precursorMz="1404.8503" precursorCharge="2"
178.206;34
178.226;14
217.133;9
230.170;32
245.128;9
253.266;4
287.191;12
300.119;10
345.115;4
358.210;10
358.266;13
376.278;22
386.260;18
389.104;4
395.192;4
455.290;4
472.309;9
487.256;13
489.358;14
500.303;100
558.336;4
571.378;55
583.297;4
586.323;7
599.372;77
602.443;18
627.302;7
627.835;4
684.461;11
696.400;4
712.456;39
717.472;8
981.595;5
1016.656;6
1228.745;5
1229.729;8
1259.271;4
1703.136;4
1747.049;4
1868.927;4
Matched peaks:
376.278 → y1
489.358 → y2
602.443 → y3
717.472 → y4
1016.656 → y7
1228.745 → y9
287.191 → b1
386.260 → b2
500.303 → b3
599.372 → b4
712.456 → b5
358.266 → a2
472.309 → a3
571.378 → a4
684.461 → a5
217.133 → internal PF-28
245.128 → internal PF
300.119 → internal PDS
358.210 → internal IPF
455.290 → internal LEVI
487.256 → internal PFLE
586.323 → internal PFLEV
627.302 → internal PDSIVD
230.170 → cleaved tag
Candidate sequences:
1) (tmt)-GVNVIPFLEVIGLPDSIVDILK(tmt) (confident, 99%)
Chemical formula: C127[13C]8H224N26[15N]2O35
Calculated mass: 2807.6818 Da
Precursor mass error: +1.5 ppm
Explained intensity: 83%
Bonds covered: 11 of 21
Taxon: Mus musculus
Measured neutral mass: 2807.686 Da
Order taken from the database: P6-L13, P14-D15, S16-V18

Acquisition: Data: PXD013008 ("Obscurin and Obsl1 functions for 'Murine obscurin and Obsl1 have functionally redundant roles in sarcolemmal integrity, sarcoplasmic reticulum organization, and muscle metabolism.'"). Species of origin: Mus musculus. Sample conditions: run type: fraction series; material: soleus muscle. Proteolysis: trypsin. Which instrument and fragmentation? LTQ Orbitrap Elite and HCD.